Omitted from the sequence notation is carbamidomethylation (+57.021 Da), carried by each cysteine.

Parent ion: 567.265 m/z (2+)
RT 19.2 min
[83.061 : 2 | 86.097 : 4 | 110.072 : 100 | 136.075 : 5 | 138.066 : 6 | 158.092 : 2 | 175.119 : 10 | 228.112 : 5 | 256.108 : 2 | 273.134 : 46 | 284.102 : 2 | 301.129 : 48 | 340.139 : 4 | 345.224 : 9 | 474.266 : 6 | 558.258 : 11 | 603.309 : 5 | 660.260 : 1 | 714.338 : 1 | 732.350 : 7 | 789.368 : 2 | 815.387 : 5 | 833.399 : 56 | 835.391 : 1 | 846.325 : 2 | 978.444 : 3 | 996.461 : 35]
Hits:
  HYTEEEGIR: 99%
Chemical formula: C48H72N14O18; Explained intensity: 94%; Cleavages seen: 8 of 8
Assignments: {"imm. H": 110.072, "y7": 833.399, "b2": 301.129, "a2": 273.134, "y8": 996.461, "parent-H2O 2+": 558.258, "y1": 175.119, "y3": 345.224, "y6": 732.350, "y4": 474.266, "y5": 603.309, "y7-H2O": 815.387, "imm. Y": 136.075, "imm. L/I": 86.097, "y8-H2O": 978.444, "b7": 846.325, "y1-NH3": 158.092, "b5": 660.260, "y6-H2O": 714.338}

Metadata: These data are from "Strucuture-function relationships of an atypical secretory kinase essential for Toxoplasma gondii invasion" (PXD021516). The sample originates from Toxoplasma gondii GT1. The digestion used trypsin. Acquisition instrument: Q Exactive Plus.